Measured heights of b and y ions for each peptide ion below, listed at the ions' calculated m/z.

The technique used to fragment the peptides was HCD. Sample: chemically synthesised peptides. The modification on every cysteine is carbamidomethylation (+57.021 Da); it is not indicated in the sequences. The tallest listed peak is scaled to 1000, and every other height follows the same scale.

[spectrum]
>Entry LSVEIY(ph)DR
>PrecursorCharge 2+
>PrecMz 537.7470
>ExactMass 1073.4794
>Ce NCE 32
m/z	Intensität	Zuordnung
175.1190	160	y1
201.1234	470	b2
290.1459	40	y2
300.1918	30	b3
323.6335	40	y4^2
388.1548	20	y5^2
429.2344	90	b4
437.6890	90	y6^2
533.1755	500	y3
646.2596	1000	y4
775.3022	640	y5
874.3706	770	y6
961.4026	730	y7

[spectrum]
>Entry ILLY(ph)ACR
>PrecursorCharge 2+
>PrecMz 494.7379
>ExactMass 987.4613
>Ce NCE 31
m/z	Intensität	Zuordnung
175.1190	50	y1
227.1754	220	b2
335.1496	30	y2
340.2595	10	b3
381.6539	190	y5^2
406.1867	100	y3
438.1959	110	y6^2
649.2164	410	y4
762.3004	1000	y5
875.3845	270	y6

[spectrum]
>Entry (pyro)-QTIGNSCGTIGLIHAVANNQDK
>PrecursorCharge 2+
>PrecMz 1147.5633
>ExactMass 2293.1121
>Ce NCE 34
m/z	Intensität	Zuordnung
147.1128	180	y1
262.1397	270	y2
326.1711	230	b3
383.1925	240	b4
390.1983	170	y3
497.2354	400	b5
504.2412	330	y4
584.2675	930	b6
618.2842	470	y5
640.3413	50	y12^2
689.3213	1000	y6
696.8834	50	y13^2
744.2981	40	b7
775.9179	50	y15^2
788.3897	560	y7
801.3196	80	b8
838.9249	40	b17^2
855.9332	50	y16^2
859.4268	710	y8
899.4492	70	y17^2
902.3672	80	b9
984.9814	70	y19^2
996.4857	970	y9
1072.4728	150	b11
1109.5698	460	y10
1185.5569	50	b12
1222.6538	130	y11
1279.6753	690	y12
1392.7594	180	y13
1435.6998	170	b14
1493.8070	60	y14
1506.7369	190	b15
1550.8285	180	y15
1605.8053	100	b16
1676.8424	60	b17
1710.8591	80	y16
1790.8854	40	b18
1797.8912	70	y17

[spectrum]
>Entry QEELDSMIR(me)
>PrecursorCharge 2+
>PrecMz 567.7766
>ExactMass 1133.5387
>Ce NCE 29
m/z	Intensität	Zuordnung
189.1346	170	y1
258.1085	100	b2
302.2187	120	y2
374.7047	10	y6^2
387.1510	70	b3
433.2592	140	y3
520.2912	610	y4
635.3181	1000	y5
748.4022	460	y6
877.4448	580	y7
1006.4874	100	y8

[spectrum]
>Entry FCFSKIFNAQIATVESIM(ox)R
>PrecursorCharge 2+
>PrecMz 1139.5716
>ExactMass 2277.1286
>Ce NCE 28
m/z	Intensität	Zuordnung
175.1190	250	y1
308.1064	292	b2
455.1747	125	b3
522.2704	292	y4
542.2068	208	b4
651.3130	375	y5
670.3018	333	b5
750.3815	125	y6
783.3858	1000	b6
851.4291	417	y7
868.9718	125	y15^2
912.4879	125	y16^2
922.4662	542	y8
930.4542	458	b7
986.0220	125	y17^2
1035.5503	292	y9
1044.4972	125	b8
1066.0374	83	y18^2
1115.5343	83	b9
1163.6089	292	y10
1234.6460	333	y11
1243.5929	208	b10
1348.6890	417	y12
1356.6769	125	b11
1495.7573	542	y13
1608.8414	250	y14

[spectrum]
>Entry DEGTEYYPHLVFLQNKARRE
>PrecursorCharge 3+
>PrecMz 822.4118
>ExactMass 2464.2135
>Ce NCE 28
m/z	Intensität	Zuordnung
148.0604	20	y1
245.0768	230	b2
302.0983	100	b3
403.1460	90	b4
532.1885	50	b5
581.3280	20	y9^2
630.8622	40	y10^2
687.4042	40	y11^2
695.2519	40	b6
755.9337	50	y12^2
804.4601	1000	y13^2
858.3152	10	b7
885.9918	500	y14^2
967.5234	520	y15^2
1032.0447	320	y16^2
1082.5685	90	y17^2
1111.0792	230	y18^2

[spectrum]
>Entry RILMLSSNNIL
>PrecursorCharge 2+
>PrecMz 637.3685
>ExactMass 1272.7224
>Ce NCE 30
m/z	Intensität	Zuordnung
132.1019	30	y1
245.1860	80	y2
270.1924	20	b2
314.2042	10	b5^2
357.7202	40	b6^2
383.2765	110	b3
458.2577	30	b8^2
514.3170	190	b4
515.2791	500	b9^2
571.8212	280	b10^2
627.4011	440	b5
714.4331	220	b6
801.4651	140	b7
1029.5510	1000	b9
1142.6350	30	b10

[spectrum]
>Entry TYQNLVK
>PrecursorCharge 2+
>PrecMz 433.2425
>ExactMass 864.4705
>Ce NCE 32
m/z	Intensität	Zuordnung
147.1128	300	y1
246.1812	230	y2
265.1183	140	b2
359.2653	130	y3
382.7187	90	y6^2
393.1768	20	b3
473.3082	300	y4
507.2198	50	b4
601.3668	1000	y5
620.3038	40	b5
764.4301	410	y6